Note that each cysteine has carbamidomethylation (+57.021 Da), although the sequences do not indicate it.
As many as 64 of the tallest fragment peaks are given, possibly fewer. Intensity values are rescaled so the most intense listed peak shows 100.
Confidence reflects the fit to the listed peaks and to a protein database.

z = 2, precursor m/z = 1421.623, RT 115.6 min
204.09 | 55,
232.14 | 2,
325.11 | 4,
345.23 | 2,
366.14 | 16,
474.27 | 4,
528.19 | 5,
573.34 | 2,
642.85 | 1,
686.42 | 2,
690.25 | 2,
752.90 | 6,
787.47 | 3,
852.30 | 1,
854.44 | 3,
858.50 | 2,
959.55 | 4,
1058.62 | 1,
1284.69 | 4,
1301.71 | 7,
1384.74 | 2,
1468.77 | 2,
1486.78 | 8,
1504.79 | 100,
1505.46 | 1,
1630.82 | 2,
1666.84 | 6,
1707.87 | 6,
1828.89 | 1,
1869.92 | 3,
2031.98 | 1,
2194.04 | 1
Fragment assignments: 232.14 -> y2 +GR; 345.23 -> y3 +L; 474.27 -> y4 +E; 573.34 -> y5 +V; 686.42 -> y6 +L; 787.47 -> y7 +T; 858.50 -> y8 +A; 959.55 -> y9 +T; 1058.62 -> y10 +V; 204.09 -> HexNAc oxonium; 366.14 -> HexHexNAc oxonium; 528.19 -> Hex2HexNAc oxonium; 752.90 -> Y1²⁺; 854.44 -> Y2²⁺; 1301.71 -> Y0; 1504.79 -> Y1; 1707.87 -> Y2; 1869.92 -> Y3; 2031.98 -> Y4; 2194.04 -> Y5
Suggested sequence: EN(HexNAc2Hex7)VTATLVELGR [90%]
Modifications: an N-glycan of composition HexNAc2Hex7 on N2 | Molecular formula: C113H192N18O65 | Monoisotopic mass: 2841.2272 Da | Intensity explained: 87% | Neutral mass: 2841.231 Da | Residues whose order the peaks leave open: E1-N2, G11-R12

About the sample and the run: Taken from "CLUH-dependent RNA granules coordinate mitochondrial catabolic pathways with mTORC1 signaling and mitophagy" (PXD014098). The sample was sourced from Mus musculus. Recorded for this sample: material: primary hepatocytes; genotype: liver-specific Cluh knockout. Enzymatic digestion was performed using trypsin. Tandem mass spectra were obtained on Q Exactive by means of HCD fragmentation.